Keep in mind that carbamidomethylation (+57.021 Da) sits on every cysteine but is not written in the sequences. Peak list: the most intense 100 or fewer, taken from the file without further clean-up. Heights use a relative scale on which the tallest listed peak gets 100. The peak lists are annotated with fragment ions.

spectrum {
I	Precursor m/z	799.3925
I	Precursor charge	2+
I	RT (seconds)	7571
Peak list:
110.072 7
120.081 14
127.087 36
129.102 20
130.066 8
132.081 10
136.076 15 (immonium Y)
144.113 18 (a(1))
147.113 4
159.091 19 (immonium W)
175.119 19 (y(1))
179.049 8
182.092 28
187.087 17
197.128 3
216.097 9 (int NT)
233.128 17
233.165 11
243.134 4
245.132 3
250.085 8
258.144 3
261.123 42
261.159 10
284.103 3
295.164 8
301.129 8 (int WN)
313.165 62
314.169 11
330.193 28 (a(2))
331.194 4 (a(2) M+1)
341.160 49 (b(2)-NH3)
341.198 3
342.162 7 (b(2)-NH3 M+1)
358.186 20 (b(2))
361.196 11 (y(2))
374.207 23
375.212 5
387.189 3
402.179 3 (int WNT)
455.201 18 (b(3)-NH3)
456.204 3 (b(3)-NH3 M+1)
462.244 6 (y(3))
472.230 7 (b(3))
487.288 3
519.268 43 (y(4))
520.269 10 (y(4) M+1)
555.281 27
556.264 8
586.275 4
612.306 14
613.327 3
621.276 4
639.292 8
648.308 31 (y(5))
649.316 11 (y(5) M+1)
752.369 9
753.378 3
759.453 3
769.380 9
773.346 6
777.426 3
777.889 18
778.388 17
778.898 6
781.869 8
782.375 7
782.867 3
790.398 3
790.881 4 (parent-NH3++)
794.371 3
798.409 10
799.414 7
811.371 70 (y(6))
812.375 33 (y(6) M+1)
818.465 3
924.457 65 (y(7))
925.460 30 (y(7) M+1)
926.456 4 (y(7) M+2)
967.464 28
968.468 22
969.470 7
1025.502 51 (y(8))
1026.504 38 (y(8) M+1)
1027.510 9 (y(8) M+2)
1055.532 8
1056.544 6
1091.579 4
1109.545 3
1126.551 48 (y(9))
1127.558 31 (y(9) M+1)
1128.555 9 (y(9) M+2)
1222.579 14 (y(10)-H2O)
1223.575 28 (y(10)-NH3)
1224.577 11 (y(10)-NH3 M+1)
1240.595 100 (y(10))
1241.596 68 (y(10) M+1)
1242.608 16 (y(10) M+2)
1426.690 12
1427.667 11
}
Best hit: (carb)-KWNTTLYEGTWR (confidence 0.90) / K(carb)WNTTLYEGTWR (confidence 0.05)
Elemental formula: C73H104N20O21
Monoisotopic mass: 1596.7685 Da
Mass error: +1.2 ppm
Bonds covered: 10 of 11
Taxon: Homo sapiens

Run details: The origin of the sample is Homo sapiens. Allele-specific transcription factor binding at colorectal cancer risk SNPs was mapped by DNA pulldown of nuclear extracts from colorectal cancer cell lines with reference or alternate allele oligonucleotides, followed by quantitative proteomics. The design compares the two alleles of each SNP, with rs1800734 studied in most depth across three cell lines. Sample details: strain: LoVo. Enzymatic digestion was performed using trypsin. These are HCD spectra.